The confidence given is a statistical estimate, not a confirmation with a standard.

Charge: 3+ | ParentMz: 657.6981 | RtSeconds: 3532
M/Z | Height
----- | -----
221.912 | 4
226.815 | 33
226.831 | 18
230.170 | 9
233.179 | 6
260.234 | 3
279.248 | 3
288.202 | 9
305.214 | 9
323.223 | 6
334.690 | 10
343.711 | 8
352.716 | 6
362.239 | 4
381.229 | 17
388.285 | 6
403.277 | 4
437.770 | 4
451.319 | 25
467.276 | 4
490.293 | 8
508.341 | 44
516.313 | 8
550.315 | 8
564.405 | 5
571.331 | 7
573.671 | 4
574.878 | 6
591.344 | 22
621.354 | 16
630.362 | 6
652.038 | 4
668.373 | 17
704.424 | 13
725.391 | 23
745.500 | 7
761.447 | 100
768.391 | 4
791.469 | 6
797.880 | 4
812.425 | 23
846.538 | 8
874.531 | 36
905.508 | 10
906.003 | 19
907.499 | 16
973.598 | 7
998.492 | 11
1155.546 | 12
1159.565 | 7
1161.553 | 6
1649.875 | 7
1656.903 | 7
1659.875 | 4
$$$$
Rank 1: (+304.21)-GQTLGLVGESGC(+57.02)GK(+304.21) (moderate); (+304.21)-GQTLGIVGESGC(+57.02)GK(+304.21) (very weak)
Assignments, taking the likeliest candidate:
305.214,intact tag
334.690,y3^2
362.239,b1
451.319,y1
490.293,b2
508.341,y2
591.344,b3
668.373,y3
704.424,b4
725.391,y4
761.447,b5
812.425,y5
846.538,a6
874.531,b6
973.598,b7
998.492,y7

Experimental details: Sampled organism(s): Bdellovibrio bacteriovorus HD100. Sample conditions: strain: HD100 and K-12 MG1655; material: cell pellet; genotype: wild type; medium: Ca/HEPES buffer. The enzyme used for digestion was trypsin. The instrument used was Orbitrap Fusion Lumos.